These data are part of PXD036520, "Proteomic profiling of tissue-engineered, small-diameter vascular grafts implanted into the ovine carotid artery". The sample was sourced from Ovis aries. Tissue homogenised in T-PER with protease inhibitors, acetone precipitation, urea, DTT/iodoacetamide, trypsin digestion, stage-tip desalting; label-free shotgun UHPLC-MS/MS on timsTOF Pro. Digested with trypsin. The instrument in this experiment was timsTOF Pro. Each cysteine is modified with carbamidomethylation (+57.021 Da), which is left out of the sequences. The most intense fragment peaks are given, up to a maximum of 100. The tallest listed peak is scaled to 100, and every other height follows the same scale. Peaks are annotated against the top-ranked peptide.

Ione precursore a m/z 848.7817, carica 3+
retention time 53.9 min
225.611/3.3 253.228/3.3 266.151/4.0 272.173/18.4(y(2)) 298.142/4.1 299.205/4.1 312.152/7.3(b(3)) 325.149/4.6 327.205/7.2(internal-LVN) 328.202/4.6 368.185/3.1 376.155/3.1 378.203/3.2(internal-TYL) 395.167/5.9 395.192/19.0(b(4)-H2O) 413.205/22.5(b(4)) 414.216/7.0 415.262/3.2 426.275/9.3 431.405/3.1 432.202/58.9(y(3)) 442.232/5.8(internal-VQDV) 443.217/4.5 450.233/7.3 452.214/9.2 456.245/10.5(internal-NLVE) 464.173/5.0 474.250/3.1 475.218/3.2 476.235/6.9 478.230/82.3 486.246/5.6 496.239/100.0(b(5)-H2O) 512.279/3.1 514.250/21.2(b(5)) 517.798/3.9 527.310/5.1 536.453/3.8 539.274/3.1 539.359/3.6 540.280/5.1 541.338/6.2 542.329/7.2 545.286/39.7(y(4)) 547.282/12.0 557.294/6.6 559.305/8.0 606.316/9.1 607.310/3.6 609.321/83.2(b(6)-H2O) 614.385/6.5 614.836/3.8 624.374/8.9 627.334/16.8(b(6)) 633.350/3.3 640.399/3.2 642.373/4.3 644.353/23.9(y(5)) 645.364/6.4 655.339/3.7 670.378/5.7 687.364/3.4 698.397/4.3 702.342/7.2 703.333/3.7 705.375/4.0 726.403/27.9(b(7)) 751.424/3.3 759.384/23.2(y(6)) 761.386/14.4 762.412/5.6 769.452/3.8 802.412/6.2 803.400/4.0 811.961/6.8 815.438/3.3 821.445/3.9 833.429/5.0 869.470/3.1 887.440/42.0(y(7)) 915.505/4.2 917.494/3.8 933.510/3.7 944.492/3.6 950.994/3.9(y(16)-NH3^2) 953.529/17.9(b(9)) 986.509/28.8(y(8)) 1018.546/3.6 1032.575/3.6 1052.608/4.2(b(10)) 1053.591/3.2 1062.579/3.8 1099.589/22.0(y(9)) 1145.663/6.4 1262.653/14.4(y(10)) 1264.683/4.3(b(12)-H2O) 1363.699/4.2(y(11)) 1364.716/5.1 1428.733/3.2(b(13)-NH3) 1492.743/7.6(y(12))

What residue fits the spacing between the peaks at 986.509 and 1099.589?
The gap comes to 113.080. The residue that fits is leucine or isoleucine (L/I), residue mass 113.084.

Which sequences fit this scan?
{"[Gln->pyro-Glu]-QTVTTLVNLVETYLVQDVLCPR": "99%"}

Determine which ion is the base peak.
m/z 496.239 is b(5)-H2O: the first 5 residues (QTVTT), charge 1+ after loss of water.

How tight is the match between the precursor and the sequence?
We calculate m/z 848.7841, so the error is -2.8 ppm.

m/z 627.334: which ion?
The peak at m/z 627.334 is assigned to b(6), which represents the first 6 residues (QTVTTL), charge 1+.

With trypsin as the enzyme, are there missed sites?
Zero missed sites.